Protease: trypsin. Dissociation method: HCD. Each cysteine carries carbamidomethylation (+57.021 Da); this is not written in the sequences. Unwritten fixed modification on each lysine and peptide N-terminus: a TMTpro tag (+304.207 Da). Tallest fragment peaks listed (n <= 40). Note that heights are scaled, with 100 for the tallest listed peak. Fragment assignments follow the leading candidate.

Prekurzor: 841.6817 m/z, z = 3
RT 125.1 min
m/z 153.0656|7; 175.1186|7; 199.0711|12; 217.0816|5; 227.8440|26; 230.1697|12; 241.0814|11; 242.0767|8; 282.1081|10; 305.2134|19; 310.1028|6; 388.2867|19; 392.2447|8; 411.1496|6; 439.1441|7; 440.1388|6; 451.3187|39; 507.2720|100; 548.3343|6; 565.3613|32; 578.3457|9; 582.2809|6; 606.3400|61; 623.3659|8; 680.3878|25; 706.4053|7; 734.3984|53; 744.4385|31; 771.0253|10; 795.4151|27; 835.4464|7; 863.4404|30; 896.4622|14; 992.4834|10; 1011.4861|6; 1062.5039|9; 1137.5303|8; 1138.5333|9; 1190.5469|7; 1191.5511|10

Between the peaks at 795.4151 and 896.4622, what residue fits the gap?
The step is 101.0471; threonine (T) has residue mass 101.0477 and matches it.

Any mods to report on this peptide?
The answer is yes: phosphorylation on S7 and phosphorylation on S10.

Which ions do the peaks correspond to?
199.0711 [int. DT-H2O], 217.0816 [int. DT], 305.2134 [intact tag], 392.2447 [b1], 451.3187 [y1], 507.2720 [b2], 548.3343 [y2-NH3], 565.3613 [y2], 578.3457 [a3], 606.3400 [b3], 680.3878 [y3], 706.4053 [a4], 734.3984 [b4], 795.4151 [y4], 835.4464 [a5], 863.4404 [b5], 896.4622 [y5], 992.4834 [b6], 1011.4861 [y6], 1137.5303 [y8-H3PO4], 1138.5333 [y8-H3PO4 isotope], 1190.5469 [b8-H3PO4]

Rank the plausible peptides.
SDVQEES[Phospho]EGS[Phospho]DTDDNK - very strong, 99%

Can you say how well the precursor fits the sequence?
Calculated m/z 841.6817 implies an error of 0.0 ppm.